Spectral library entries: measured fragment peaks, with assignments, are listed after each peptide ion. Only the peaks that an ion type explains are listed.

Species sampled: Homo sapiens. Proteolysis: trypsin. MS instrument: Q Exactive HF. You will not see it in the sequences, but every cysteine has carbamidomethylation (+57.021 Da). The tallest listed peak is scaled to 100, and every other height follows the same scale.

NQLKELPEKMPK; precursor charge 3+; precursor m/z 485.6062
[102.06, 5.1] <imm(E)>
[129.10, 100.0] <y1-H2O>
[130.09, 6.4] <y1-NH3>
[147.11, 16.8] <y1>
[199.11, 2.9] <int(PE-CO)>
[226.08, 19.1] <b2-NH3>
[226.16, 16.7] <y2-H2O>
[227.10, 12.0] <int(PE)>
[242.19, 6.1] <int(LK)>
[243.11, 31.4] <b2>
[244.17, 51.6] <y2>
[355.20, 14.7] <b6-NH3++>
[356.19, 18.5] <b3>
[365.20, 34.5] <y6++>
[371.23, 6.5] <int(LKE)>
[375.20, 12.9] <y3>
[389.19, 4.8] <int(EKM)>
[421.74, 3.4] <y7++>
[467.27, 3.5] <b4-NH3>
[503.30, 11.9] <y4>
[550.31, 17.5] <y9++>
[596.30, 4.2] <b5-NH3>
[597.32, 3.8] <b10-H2O++>
[606.86, 13.2] <y10++>
[613.33, 20.4] <b5>
[632.34, 13.5] <y5>
[662.38, 3.7] <y11-NH3++>
[726.41, 2.9] <b6>
[729.40, 45.4] <y6>
[842.48, 5.2] <y7>
[953.51, 3.5] <y8-H2O>
[971.52, 10.2] <y8>
Probability correct: 0.99

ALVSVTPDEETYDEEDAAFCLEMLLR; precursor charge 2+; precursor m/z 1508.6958
[157.13, 31.8] <a2>
[175.12, 17.8] <y1>
[185.13, 78.0] <b2>
[187.11, 12.4] <int(VS)>
[268.16, 9.8] <int(VSV-H2O)>
[284.20, 43.2] <b3>
[286.18, 12.7] <int(VSV)>
[288.16, 30.9] <int(SVT)>
[288.20, 16.8] <y2>
[342.13, 15.4] <int(PDE)>
[353.22, 100.0] <b4-H2O>
[371.23, 32.0] <b4>
[387.22, 9.4] <int(VSVT)>
[401.29, 13.3] <y3>
[443.18, 10.5] <int(TPDE)>
[452.29, 31.8] <b5-H2O>
[471.17, 17.2] <int(PDEE)>
[532.33, 44.8] <y4>
[553.34, 12.5] <b6-H2O>
[571.35, 10.3] <b6>
[572.22, 15.5] <int(PDEET)>
[661.37, 16.4] <y5>
[774.46, 9.5] <y6>
[934.49, 43.3] <y7>
[1081.55, 33.3] <y8>
[1152.59, 17.1] <y9>
[1223.61, 51.0] <y10>
[1338.66, 14.1] <y11>
[1467.70, 17.1] <y12>
[1596.72, 9.8] <y13>
[1711.74, 16.3] <y14>
[1874.82, 9.3] <y15>
Probability correct: 0.99

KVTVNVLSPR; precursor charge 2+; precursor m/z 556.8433
[129.11, 5.8] <imm(R)>
[173.13, 9.0] <int(VT-CO)>
[175.12, 44.8] <y1>
[201.12, 8.4] <int(VT)>
[214.12, 9.0] <int(VN)>
[228.17, 22.2] <b2>
[255.15, 9.3] <y2-NH3>
[272.17, 8.2] <y2>
[315.17, 20.1] <int(TVN)>
[327.20, 5.1] <int(NVL)>
[414.23, 10.6] <int(VTVN)>
[472.29, 20.0] <y4>
[542.33, 22.3] <b5>
[641.39, 7.8] <b6>
[685.40, 42.7] <y6>
[784.46, 24.5] <y7>
[885.52, 100.0] <y8>
[984.58, 34.2] <y9>
Probability correct: 0.99

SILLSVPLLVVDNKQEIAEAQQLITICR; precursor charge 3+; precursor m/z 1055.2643
[173.13, 56.6] <a2>
[175.12, 17.6] <y1>
[183.15, 4.4] <int(PL-CO)>
[199.18, 6.2] <int(IL-CO)>
[201.12, 83.1] <b2>
[211.14, 29.4] <int(PL)>
[227.18, 17.5] <int(IL)>
[296.20, 36.3] <b3-H2O>
[314.21, 100.0] <b3>
[324.23, 41.7] <int(PLL)>
[335.15, 31.5] <y2>
[409.28, 6.3] <b4-H2O>
[423.30, 31.3] <int(VPLL)>
[427.29, 7.5] <b4>
[448.23, 19.8] <y3>
[496.31, 23.5] <b5-H2O>
[522.37, 7.7] <int(PLLVV)>
[549.28, 70.6] <y4>
[595.38, 9.4] <b6-H2O>
[637.39, 7.9] <int(PLLVVD)>
[662.37, 37.0] <y5>
[775.45, 24.4] <y6>
[903.50, 21.7] <y7>
[1015.51, 6.7] <y17++>
[1031.55, 20.8] <y8>
[1102.61, 34.2] <y9>
[1231.64, 28.8] <y10>
[1267.67, 18.8] <y22-NH3++>
[1276.19, 43.2] <y22++>
[1276.70, 91.7] <y22++ iso1>
[1302.69, 33.2] <y11>
[1415.75, 19.9] <y12>
[1544.79, 20.5] <y13>
[1672.86, 9.6] <y14>
Probability correct: 0.99

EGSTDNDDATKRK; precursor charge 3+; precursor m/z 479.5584
[102.06, 23.5] <a1>
[129.10, 63.6] <y1-H2O>
[130.09, 8.4] <y1-NH3>
[147.11, 7.9] <y1>
[159.08, 10.8] <a2>
[161.09, 13.7] <int(ST-CO)>
[169.06, 39.5] <b2-H2O>
[171.08, 27.7] <int(ST-H2O)>
[189.09, 6.5] <int(ST)>
[217.08, 7.7] <int(TD)>
[230.08, 21.7] <int(DN)>
[293.19, 6.0] <y5-H2O++>
[302.20, 44.5] <y5++>
[303.21, 6.7] <y2>
[350.70, 6.7] <y6-H2O++>
[359.71, 24.9] <y6++>
[408.22, 8.1] <y7-H2O++>
[417.23, 23.9] <y7++>
[431.31, 7.0] <y3>
[465.73, 13.5] <y8-NH3++>
[474.25, 70.0] <y8++>
[522.76, 8.0] <y9-H2O++>
[523.25, 32.2] <y9-NH3++>
[531.76, 100.0] <y9++>
[532.35, 14.6] <y4>
[582.28, 38.4] <y10++>
[603.39, 32.0] <y5>
[718.42, 26.9] <y6>
[833.45, 12.6] <y7>
Probability correct: 0.99